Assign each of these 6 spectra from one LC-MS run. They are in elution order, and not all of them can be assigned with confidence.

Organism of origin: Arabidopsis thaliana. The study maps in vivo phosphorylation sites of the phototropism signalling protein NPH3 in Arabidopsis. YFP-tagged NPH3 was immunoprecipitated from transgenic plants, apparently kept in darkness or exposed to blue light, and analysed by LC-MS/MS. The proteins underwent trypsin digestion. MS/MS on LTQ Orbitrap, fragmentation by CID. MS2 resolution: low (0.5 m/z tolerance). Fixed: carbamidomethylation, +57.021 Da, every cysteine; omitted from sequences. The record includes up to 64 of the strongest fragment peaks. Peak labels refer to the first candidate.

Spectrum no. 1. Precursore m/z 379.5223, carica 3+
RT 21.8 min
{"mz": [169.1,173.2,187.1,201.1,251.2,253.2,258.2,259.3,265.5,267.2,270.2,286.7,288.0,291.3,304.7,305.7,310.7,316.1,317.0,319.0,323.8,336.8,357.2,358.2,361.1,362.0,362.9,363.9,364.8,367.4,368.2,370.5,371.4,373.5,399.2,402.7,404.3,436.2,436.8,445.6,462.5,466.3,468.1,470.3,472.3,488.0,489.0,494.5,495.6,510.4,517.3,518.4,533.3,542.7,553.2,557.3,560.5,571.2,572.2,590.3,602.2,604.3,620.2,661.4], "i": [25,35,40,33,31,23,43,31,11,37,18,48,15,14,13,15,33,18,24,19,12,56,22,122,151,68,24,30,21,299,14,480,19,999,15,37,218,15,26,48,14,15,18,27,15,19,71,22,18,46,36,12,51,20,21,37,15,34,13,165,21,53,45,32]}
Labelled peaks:
517.3: y4+
604.3: y5+ +S
317.0: b2+ +RC
533.3: b4+ +SE
620.2: b5+ +S
358.2: b6-H2O++ or y6-H2O++
367.4: b6++ or y6++
404.3: y3+ or b3+
373.5: parent-H2O+++
518.4: y4+ iso1
Hits:
#1 RCSESIAWK (prob. 0.75)
Neutral mass: 1135.545 Da

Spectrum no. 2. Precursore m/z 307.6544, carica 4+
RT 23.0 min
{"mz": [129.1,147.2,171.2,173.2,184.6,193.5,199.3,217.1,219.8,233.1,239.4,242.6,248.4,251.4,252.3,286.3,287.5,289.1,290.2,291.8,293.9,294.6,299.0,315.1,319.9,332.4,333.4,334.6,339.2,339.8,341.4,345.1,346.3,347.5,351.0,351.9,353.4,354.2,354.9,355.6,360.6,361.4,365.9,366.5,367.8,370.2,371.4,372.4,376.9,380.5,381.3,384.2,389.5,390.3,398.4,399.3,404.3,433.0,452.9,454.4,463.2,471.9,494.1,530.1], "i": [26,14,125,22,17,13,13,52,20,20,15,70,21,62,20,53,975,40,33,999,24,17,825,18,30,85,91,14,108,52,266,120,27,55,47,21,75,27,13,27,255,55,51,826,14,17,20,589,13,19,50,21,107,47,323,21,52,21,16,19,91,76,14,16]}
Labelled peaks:
341.4: y5++
398.4: y6++ +N
372.4: y9+++ +GDM[+15.9949]
171.2: b2+ +IG
286.3: b3+ +D
433.0: b4+ +M[+15.9949]
Hits:
#1 IGDM[+15.9949]NFHLHK (prob. 0.95)
Modifications: oxidation on M4 | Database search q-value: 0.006 | Neutral mass: 1226.588 Da

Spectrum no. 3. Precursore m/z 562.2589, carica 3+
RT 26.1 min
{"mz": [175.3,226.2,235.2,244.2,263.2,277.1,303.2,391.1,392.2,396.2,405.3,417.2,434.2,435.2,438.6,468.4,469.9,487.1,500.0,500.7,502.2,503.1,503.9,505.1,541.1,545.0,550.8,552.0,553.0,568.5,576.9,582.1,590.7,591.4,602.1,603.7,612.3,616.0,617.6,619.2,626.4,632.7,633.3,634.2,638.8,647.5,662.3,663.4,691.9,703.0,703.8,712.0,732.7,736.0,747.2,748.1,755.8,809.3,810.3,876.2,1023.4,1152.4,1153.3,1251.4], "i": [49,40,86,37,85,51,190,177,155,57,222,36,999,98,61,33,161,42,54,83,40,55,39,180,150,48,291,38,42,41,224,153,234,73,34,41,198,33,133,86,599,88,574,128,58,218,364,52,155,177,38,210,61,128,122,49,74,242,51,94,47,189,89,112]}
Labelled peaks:
303.2: y2+ +QR
434.2: y3+ +M
662.3: y5+ +EV
809.3: y6+ +M[+15.9949]
405.3: y6++
469.9: y7++ +E
590.7: y9++ +QN
647.5: y10++ +L
712.0: y11++ +E
263.2: b2+ +YV
505.1: b4+ +EL
633.3: b5+ +Q
876.2: b7+ +NE
438.6: b7++
1023.4: b8+ +M[+15.9949]
1152.4: b9+ +E
576.9: b9++
1251.4: b10+ +V
626.4: b10++
691.9: b11++ +M
755.8: b12++ +Q
417.2: y3-NH3+
396.2: y6-H2O++
703.0: y11-H2O++
503.1: b8-H2O++
235.2: a2+
435.2: y3+ iso1
634.2: b5+ iso1
663.4: y5+ iso1
810.3: y6+ iso1
1153.3: b9+ iso1
Hits:
#1 YVELQNEM[+15.9949]EVMQR (prob. 0.99)
Modifications: oxidation on M8 | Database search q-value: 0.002 | Neutral mass: 1683.755 Da

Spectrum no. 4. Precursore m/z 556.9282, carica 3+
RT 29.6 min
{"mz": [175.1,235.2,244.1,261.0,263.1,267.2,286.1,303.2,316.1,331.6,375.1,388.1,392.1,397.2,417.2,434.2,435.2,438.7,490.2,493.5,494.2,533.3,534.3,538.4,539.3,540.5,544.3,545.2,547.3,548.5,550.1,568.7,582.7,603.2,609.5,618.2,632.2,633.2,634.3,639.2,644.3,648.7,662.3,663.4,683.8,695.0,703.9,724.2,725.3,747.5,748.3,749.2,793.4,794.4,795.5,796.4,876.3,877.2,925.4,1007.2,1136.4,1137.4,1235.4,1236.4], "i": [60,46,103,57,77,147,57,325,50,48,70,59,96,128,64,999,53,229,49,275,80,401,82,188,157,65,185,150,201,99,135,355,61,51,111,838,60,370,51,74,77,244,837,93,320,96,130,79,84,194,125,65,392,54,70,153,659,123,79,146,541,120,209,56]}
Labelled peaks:
175.1: y1+ +R
303.2: y2+ +Q
434.2: y3+ +M
533.3: y4+ +V
267.2: y4++
662.3: y5+ +E
331.6: y5++
793.4: y6+ +M
397.2: y6++
582.7: y9++ +QNE
639.2: y10++ +L
703.9: y11++ +E
263.1: b2+ +YV
392.1: b3+ +E
633.2: b5+ +LQ
876.3: b7+ +NE
438.7: b7++
1007.2: b8+ +M
1136.4: b9+ +E
568.7: b9++
1235.4: b10+ +V
618.2: b10++
683.8: b11++ +M
286.1: y2-NH3+
417.2: y3-NH3+
644.3: y5-H2O+
388.1: y6-H2O++
695.0: y11-H2O++
235.2: a2+
747.5: b6+ or b12++
435.2: y3+ iso1
534.3: y4+ iso1
634.3: b5+ iso1
663.4: y5+ iso1
794.4: y6+ iso1
877.2: b7+ iso1
1137.4: b9+ iso1
1236.4: b10+ iso1
Hits:
#1 YVELQNEMEVMQR (prob. 0.99)
Modifications: none | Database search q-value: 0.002 | Neutral mass: 1667.763 Da

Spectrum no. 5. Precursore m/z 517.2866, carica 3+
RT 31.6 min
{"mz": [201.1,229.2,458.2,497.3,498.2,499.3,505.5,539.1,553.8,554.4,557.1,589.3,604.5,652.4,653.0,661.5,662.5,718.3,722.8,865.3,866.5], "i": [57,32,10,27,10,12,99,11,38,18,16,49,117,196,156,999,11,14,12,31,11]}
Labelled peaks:
589.3: y5+
718.3: y6+ +E
865.3: y7+ +F
497.3: y8++ +K
553.8: y9++ +L
604.5: y10++ +T
661.5: y11++ +N
653.0: b11++
652.4: y11-H2O++
201.1: a2+
866.5: y7+ iso1
Hits:
#1 DINTLKFELETVK (prob. 0.99)
Modifications: none | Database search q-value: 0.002 | Neutral mass: 1548.838 Da

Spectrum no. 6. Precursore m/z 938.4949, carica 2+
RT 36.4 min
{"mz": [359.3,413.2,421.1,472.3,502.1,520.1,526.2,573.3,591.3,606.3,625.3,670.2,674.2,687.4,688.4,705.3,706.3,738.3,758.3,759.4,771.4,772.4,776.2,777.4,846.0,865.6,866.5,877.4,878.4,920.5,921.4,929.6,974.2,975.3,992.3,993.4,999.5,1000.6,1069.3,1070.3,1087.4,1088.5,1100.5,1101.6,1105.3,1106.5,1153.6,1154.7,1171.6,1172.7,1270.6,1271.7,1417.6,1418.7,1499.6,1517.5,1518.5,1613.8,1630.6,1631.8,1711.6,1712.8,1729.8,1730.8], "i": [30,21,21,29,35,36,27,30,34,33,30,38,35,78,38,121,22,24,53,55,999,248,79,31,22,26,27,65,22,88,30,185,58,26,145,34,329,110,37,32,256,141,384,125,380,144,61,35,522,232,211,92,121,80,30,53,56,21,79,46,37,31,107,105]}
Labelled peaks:
359.3: y3+ +LVK
472.3: y4+ +L
674.2: y6+ +SD
771.4: y7+ +P
999.5: y9+ +DI
1100.5: y10+ +T
1171.6: y11+ +A
1270.6: y12+ +V
1417.6: y13+ +F
846.0: y15++ +SW
606.3: b5+
705.3: b6+ +V
776.2: b7+ +A
877.4: b8+ +T
992.3: b9+ +D
1105.3: b10+ +I
1517.5: b14+
1630.6: b15+ +L
1729.8: b16+ +V
866.5: y8-H2O+
1153.6: y11-H2O+
687.4: b6-H2O+
758.3: b7-H2O+
759.4: b7-NH3+
1087.4: b10-H2O+
1499.6: b14-H2O+
1613.8: b15-NH3+
929.6: parent-H2O++
688.4: b6-H2O+ iso1
706.3: b6+ iso1
772.4: y7+ iso1
777.4: b7+ iso1
878.4: b8+ iso1
993.4: b9+ iso1
1000.6: y9+ iso1
1088.5: b10-H2O+ iso1
1101.6: y10+ iso1
1106.5: b10+ iso1
1154.7: y11-H2O+ iso1
1172.7: y11+ iso1
1271.7: y12+ iso1
1418.7: y13+ iso1
1518.5: b14+ iso1
1631.8: b15+ iso1
1730.8: b16+ iso1
Hits:
#1 GQSWFVATDIPSDLLVK (prob. 0.99)
Modifications: none | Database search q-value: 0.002 | Neutral mass: 1874.975 Da